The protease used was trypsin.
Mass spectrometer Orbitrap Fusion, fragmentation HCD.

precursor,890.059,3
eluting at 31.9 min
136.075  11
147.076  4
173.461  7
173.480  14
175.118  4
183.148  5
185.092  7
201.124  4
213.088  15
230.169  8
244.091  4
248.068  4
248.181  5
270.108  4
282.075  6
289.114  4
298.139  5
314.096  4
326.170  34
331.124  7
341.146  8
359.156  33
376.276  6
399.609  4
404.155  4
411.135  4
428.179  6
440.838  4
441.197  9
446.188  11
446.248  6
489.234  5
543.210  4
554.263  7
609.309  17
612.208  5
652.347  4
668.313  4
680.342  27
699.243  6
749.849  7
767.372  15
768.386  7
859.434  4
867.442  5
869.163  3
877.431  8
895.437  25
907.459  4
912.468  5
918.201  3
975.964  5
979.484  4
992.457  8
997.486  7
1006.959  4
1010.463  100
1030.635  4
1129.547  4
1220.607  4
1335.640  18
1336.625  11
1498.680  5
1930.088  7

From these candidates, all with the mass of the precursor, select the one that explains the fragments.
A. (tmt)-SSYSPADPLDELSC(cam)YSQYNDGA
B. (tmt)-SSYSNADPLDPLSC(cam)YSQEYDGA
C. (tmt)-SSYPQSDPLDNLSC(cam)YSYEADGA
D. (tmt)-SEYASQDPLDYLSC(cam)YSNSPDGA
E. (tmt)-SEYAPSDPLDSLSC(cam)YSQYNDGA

Choice D, (tmt)-SEYASQDPLDYLSC(cam)YSNSPDGA. b and y ions matched to peaks: 1 for A, 2 for B, 1 for C, 12 for D and 4 for E.

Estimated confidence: 0.99
Fragment matches:
ion	m/z
y2+	147.08
y4+	359.16
y5+	446.19
b2+	446.25
b3+	609.31
b4+	680.34
b5+	767.37
b6+	895.44
b7+	1010.46
b9+	1220.61
b10+	1335.64
b11+	1498.68
y3-H2O+	244.09
y4-H2O+	341.15
y5-H2O+	428.18
y6-NH3+	543.21
b6-H2O+	877.43
b7-H2O+	992.46
a4+	652.35
a6+	867.44
int SP	185.09
int LS	201.12
int DP	213.09
int SC(cam)	248.07
int PDG	270.11
int SNS	289.11
int DPL	326.17
int SQD	331.12
int SC(cam)Y	411.14
int DPLD	441.20
int PLDY	489.23
immonium Y	136.08
whole tag	230.17